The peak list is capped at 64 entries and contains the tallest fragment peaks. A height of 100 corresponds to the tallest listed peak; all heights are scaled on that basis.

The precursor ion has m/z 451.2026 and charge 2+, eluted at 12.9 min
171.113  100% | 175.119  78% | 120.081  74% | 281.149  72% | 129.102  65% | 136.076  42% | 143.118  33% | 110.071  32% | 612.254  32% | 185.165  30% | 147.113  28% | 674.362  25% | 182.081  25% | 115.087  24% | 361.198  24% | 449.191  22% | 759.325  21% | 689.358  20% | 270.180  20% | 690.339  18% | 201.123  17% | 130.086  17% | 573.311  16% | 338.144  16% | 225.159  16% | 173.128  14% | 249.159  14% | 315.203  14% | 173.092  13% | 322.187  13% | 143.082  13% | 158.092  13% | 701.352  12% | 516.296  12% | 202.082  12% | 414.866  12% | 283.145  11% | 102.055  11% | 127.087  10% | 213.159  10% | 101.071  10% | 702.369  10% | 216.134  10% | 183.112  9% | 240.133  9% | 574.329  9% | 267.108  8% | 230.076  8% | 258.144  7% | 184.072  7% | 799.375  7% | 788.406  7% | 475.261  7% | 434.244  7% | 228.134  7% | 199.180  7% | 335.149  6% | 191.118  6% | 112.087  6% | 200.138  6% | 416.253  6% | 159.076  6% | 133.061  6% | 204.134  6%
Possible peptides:
* AAFYNC[Carbamidomethyl]R (highly likely)
Modifications: carbamidomethylation on C6; Bond coverage: 5 of 6; Order taken from the database: none
What each peak is: 112.087: Imm-R-NH3 | 115.087: a2 | 120.081: Imm-F | 136.076: Imm-Y | 143.082: b2 | 158.092: y1-NH3 | 175.119: y1 | 335.149: y2 | 449.191: y3 | 612.254: y4 | 759.325: y5

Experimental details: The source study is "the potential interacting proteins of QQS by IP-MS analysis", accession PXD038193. Source species: Arabidopsis thaliana. The proteins underwent trypsin digestion. Tandem mass spectra were obtained on LTQ by means of HCD fragmentation.